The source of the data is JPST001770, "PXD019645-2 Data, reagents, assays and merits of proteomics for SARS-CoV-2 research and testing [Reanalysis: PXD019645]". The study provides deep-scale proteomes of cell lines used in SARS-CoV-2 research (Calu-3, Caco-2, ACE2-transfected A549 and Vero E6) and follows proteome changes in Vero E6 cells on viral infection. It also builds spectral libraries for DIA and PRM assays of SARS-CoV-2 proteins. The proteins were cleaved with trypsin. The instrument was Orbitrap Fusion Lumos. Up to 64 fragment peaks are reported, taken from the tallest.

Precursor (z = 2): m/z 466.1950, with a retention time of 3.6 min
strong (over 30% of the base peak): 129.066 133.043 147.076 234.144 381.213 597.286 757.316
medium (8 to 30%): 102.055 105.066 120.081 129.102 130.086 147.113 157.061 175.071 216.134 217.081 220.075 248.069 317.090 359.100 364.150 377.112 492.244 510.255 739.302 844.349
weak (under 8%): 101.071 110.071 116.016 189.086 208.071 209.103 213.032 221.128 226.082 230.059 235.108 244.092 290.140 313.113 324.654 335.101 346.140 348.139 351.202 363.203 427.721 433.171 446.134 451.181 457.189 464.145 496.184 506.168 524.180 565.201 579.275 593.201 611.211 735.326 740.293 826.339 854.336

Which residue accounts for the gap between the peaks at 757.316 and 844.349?
gap=87.033; residue=serine (S); residue mass=87.032

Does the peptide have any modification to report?
Yes. Modification(s): carbamidomethylation on C3.

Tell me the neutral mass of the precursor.
It is 930.375 Da, since (m/z − 1.00728) × 2 gives that value.

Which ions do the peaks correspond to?
102.055 = imm. E, 120.081 = imm. F, 129.102 = y1-H2O, 130.086 = y1-NH3, 133.043 = imm. C(cam), 147.076 = a2, 147.113 = y1, 157.061 = b2-H2O, 175.071 = b2, 189.086 = internal SE-CO, 216.134 = y2-H2O, 217.081 = internal SE, 220.075 = internal SC[+57.0215]-CO, 230.059 = internal SC[+57.0215]-H2O, 234.144 = y2, 235.108 = internal FS, 248.069 = internal SC[+57.0215], 290.140 = y5-H2O^2, 317.090 = b3-H2O, 335.101 = b3, 346.140 = internal SEF-H2O, 359.100 = internal C[+57.0215]SE-H2O, 363.203 = y3-H2O, 364.150 = internal SEF, 377.112 = internal C[+57.0215]SE, 381.213 = y3, 451.181 = internal SEFS, 457.189 = prec-H2O^2, 464.145 = internal SC[+57.0215]SE, 492.244 = y4-H2O, 510.255 = y4, 524.180 = internal C[+57.0215]SEF, 579.275 = y5-H2O, 597.286 = y5, 739.302 = y6-H2O, 740.293 = y6-NH3, 757.316 = y6, 826.339 = y7-H2O, 844.349 = y7

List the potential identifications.
1. SSC[+57.0215]SEFSK (prob. 99%)

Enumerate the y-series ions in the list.
y1, y2, y3, y4, y5, y6 and y7.

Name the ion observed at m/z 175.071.
The signal at m/z 175.071 corresponds to b2, namely the first 2 residues (SS), charge 1+.

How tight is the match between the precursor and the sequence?
We calculate m/z 466.1949, so the error is +0.2 ppm.

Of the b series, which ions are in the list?
b2 and b3.